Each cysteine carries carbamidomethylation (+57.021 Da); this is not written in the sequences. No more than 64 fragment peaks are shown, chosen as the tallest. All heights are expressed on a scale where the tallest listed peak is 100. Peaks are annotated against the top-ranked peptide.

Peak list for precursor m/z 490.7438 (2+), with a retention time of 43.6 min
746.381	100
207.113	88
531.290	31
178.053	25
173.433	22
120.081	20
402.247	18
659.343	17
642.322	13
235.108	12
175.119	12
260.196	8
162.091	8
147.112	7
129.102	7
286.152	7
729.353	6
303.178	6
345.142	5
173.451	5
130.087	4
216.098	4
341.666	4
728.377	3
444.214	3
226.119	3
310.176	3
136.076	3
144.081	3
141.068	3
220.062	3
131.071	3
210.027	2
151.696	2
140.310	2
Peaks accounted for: y1 (175.119) | y2 (303.178) | y3 (402.247) | y4 (531.290) | y5 (659.343) | y6 (746.381) | b2 (235.108) | y2-NH3 (286.152) | y5-NH3 (642.322) | y6-H2O (728.377) | y6-NH3 (729.353) | a2 (207.113) | internal SQ (216.098) | internal SQE (345.142) | internal SQEV (444.214) | imm(F) (120.081)
Best hit: SFSQEVQR
Conf.: high
Modified residues: none
Chemical formula: C41H65N13O15
Calculated mass: 979.4723 Da
Share of listed intensity explained: 75%
Bond coverage: 6 of 7
Protein match: Uncharacterized protein (Carmil1, Q9CTA1)
Organism: Mus musculus
Order not fixed by the main ion series: S1-F2

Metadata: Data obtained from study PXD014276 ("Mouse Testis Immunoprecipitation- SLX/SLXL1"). The sample comes from Mus musculus. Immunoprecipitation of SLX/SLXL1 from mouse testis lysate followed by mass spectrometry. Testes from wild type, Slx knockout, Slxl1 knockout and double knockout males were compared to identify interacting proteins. The sample: material: testis lysate; treatment: SLX/SLXL1 antibody immunoprecipitation. The digestion used trypsin. For these spectra the fragmentation method was HCD.